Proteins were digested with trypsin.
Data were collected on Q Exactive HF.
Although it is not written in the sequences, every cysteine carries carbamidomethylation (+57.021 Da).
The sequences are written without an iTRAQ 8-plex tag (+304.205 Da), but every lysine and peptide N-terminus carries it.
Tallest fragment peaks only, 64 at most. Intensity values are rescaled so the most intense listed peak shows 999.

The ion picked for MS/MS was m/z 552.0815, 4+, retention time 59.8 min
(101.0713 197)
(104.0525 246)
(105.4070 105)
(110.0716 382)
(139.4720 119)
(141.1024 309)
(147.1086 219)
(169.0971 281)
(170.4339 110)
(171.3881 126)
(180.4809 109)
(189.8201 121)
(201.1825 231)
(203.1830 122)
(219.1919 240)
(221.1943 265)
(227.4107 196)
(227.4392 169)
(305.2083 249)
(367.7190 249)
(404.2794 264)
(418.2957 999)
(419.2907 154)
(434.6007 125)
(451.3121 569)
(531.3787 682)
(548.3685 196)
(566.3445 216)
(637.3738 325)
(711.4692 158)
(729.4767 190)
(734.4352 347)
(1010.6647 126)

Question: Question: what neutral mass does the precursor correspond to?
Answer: Result 2204.297 Da; calc: (m/z − 1.00728) × 4.

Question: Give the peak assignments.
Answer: 451.3121 y1 +K, 566.3445 y2 +D, 637.3738 y3 +A, 734.4352 y4 +P, 367.7190 y4^2, 418.2957 b1 +L, 531.3787 b2 +I, 729.4767 b4 +PT, 711.4692 b4-H2O, 1010.6647 b7-H2O, 141.1024 int. AP-CO, 169.0971 int. AP, 101.0713 Q immonium, 104.0525 M immonium

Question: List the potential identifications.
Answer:
* LIPTLVSIMQAPADK, probability 0.99

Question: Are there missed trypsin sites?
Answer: It has none.